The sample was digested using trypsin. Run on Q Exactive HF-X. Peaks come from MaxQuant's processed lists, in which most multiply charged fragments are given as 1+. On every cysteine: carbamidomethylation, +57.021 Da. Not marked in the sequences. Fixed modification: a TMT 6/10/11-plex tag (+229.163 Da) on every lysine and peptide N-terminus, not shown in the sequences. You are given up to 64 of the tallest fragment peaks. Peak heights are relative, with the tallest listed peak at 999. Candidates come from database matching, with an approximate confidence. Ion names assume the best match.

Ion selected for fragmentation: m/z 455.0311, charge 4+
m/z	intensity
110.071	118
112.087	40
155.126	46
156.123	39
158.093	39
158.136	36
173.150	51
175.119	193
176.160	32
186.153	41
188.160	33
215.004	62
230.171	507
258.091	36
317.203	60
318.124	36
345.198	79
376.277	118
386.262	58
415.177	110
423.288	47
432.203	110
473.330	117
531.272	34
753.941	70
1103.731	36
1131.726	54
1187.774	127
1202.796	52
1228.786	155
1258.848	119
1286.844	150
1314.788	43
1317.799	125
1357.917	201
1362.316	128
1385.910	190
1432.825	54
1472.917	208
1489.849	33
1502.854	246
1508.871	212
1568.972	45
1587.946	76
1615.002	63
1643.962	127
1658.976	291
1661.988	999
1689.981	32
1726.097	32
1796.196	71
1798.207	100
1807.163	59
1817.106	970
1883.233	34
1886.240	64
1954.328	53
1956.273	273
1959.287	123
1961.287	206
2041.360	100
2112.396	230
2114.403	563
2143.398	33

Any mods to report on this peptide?
None.

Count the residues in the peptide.
It has 10 residues.

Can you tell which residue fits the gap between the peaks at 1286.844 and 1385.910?
The separation is 99.066, consistent with valine (V) at residue mass 99.068.

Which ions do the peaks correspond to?
  175.119 y1
  432.203 y3
  531.272 y4
  1472.917 y9
  345.198 b1
  1187.774 b5
  1286.844 b6
  1385.910 b7
  158.093 y1-NH3
  318.124 y2-NH3
  415.177 y3-NH3
  317.203 a1
  1258.848 a6
  1357.917 a7
  1817.106 precursor
  112.087 imm(R-NH3)
  230.171 cleaved tag

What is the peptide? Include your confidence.
DAGKKVVPCR, probability 0.99

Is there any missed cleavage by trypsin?
The peptide has 2, after K4 and K5.

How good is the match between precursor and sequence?
Error -0.5 ppm vs. calculated m/z 455.0313.

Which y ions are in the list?
y1, y3, y4 and y9.

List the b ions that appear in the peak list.
b1, b5, b6 and b7.